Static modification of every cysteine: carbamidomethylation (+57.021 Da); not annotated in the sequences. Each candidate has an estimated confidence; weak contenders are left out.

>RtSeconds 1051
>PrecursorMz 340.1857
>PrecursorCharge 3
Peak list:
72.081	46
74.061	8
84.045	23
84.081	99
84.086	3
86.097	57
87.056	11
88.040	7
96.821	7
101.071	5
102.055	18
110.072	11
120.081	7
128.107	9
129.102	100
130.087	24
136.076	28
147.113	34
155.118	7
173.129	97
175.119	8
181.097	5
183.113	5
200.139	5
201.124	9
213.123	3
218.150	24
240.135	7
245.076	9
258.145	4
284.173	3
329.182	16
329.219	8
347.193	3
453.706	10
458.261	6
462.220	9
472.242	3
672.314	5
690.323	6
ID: SIKEVDEAK, probability 0.99
Modifications: none
Formula: C43H75N11O17
Precursor mass error: +1.0 ppm
Matched intensity: 84%
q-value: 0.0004
Source protein: Calpastatin (CAST, P20810)
Observed mass: 1017.535 Da
Annotation:
y_1-18 129.102
Imm-K-17 84.081
a_2 173.129
Imm-L/I 86.097
Imm-V 72.081
y_1 147.113
y_1-17 130.087
y_2 218.150
Imm-E-18 84.045
Imm-E 102.055
y_3-18 329.182
b_2 201.124
int. DE 245.076
y_4 462.220
b_3 329.219
y_1^2 74.061
int. KE-18 240.135
Imm-D 88.040
b_4 458.261
b_2-18 183.113
y_6-18 672.314
y_2-18 200.139
int. KE 258.145
y_3 347.193
int. KEVD 472.242

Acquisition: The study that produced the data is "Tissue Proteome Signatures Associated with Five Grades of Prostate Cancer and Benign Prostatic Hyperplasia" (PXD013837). Sampled organism(s): Homo sapiens. Peptides were produced with trypsin as the protease. Instrument used: Q Exactive. Fragmentation used: HCD.